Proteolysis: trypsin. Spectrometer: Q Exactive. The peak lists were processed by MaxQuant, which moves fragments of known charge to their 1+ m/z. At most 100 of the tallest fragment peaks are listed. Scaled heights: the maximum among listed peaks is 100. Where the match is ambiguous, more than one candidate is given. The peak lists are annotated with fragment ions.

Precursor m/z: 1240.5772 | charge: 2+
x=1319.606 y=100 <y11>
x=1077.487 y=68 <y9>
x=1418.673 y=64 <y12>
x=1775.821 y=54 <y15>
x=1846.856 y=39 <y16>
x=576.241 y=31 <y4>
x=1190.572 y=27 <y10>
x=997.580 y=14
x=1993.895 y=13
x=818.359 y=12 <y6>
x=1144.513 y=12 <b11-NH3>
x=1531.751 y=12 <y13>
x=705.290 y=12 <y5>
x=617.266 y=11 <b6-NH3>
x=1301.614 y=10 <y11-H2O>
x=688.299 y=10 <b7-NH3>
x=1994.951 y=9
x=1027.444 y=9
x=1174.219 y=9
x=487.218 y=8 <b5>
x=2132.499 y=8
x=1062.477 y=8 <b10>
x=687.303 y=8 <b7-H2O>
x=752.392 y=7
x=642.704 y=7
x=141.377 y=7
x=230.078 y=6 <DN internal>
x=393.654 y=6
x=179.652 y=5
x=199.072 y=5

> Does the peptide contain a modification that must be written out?
No, nothing to report.

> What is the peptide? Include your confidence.
GVDNTFADELVELSTALEHQEY [high, 99%]

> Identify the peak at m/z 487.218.
That peak, m/z 487.218, is b5: the first 5 residues (GVDNT), charge 1+.